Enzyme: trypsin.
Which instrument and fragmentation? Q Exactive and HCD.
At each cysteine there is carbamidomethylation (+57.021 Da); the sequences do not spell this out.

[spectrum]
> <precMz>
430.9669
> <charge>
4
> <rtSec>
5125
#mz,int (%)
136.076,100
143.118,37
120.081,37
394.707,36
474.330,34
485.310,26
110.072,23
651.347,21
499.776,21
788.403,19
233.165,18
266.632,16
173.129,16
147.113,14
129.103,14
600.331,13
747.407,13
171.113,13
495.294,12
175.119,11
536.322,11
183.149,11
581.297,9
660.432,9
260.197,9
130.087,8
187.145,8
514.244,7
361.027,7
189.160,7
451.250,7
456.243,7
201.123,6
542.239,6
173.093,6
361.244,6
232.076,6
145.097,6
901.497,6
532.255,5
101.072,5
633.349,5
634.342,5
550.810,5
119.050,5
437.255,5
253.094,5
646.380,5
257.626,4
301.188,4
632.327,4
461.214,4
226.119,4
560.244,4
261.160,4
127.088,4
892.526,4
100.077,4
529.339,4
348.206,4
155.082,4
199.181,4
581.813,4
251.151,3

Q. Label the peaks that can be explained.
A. y1 = 175.119; y3 = 437.255; y4 = 536.322; y5 = 651.347; y6 = 788.403; y6 2+ = 394.707; y7 = 901.497; y7 2+ = 451.250; y8 2+ = 499.776; b2 = 232.076; b5 = 560.244; b5-H2O = 542.239; a5 = 532.255; internal PLH = 348.206; imm(Q) = 101.072; imm(H) = 110.072; imm(Y) = 136.076

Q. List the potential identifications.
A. ACQSIYPLHDVYVR, 99%

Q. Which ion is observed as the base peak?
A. At m/z 136.076: imm(Y), corresponding to the immonium ion of tyrosine.

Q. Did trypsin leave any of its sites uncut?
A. Missed sites: 0.

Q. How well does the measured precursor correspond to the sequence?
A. The theoretical value, m/z 430.9673, yields a relative error of -1.0 ppm.

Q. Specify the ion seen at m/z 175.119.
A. The ion observed at m/z 175.119 is y1. It represents the last residue (R), charge 1+.